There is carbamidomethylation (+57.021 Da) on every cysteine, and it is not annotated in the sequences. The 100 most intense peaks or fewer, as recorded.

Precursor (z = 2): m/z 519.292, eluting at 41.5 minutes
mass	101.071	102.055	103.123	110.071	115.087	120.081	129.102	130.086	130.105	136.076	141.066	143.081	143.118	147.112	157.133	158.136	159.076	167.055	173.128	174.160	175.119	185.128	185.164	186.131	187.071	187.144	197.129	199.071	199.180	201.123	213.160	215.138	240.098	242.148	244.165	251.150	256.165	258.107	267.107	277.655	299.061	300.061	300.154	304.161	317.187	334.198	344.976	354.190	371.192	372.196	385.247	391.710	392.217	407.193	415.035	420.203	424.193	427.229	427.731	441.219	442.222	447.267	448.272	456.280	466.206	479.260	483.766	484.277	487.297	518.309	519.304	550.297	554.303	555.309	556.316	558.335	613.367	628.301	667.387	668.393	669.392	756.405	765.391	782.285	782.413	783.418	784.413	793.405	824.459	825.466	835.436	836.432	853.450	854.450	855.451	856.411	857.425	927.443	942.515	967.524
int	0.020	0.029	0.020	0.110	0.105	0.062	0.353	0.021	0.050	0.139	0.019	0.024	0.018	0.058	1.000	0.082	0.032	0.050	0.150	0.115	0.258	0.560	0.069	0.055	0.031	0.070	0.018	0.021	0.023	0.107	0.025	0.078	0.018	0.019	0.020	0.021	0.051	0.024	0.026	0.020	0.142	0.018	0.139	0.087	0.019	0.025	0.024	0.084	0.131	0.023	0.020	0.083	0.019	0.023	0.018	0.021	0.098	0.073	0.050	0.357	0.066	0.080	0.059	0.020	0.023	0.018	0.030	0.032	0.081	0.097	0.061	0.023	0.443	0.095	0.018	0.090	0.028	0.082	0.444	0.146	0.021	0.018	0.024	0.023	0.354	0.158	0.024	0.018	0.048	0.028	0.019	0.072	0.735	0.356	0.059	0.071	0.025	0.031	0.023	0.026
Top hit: ALADIIHER
Estimated probability: 0.99
Formula: C45H76N14O14 | Calculated mass: 1036.5665 Da | Explained intensity: 68% | Order not shown by the fragments: none
Fragment matches: E immonium = 102.055; H immonium = 110.071; a2 = 157.133; a2 isotope = 158.136; int(AD-CO) = 159.076; y1 = 175.119; b2 = 185.128; b2 isotope = 186.131; int(AD) = 187.071; int(IH) = 251.150; b3 = 256.165; int(HE) = 267.107; y4++ = 277.655; int(LAD) = 300.154; y2 = 304.161; y5++ = 334.198; b4 = 371.192; b4 isotope = 372.196; y6++ = 391.710; y3-NH3 = 424.193; y7++ = 427.229; y7++ isotope = 427.731; y3 = 441.219; y3 isotope = 442.222; a5 = 456.280; int(DIIH) = 479.260; y8++ = 483.766; b5 = 484.277; y4 = 554.303; y4 isotope = 555.309; y4 2nd isotope = 556.316; y5 = 667.387; y5 isotope = 668.393; y5 2nd isotope = 669.392; y6-NH3 = 765.391; y6 = 782.413; y6 isotope = 783.418; y7-H2O = 835.436; y7-NH3 = 836.432; y7 = 853.450; y7 isotope = 854.450; y7 2nd isotope = 855.451

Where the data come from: Digest: trypsin. Run on Q Exactive.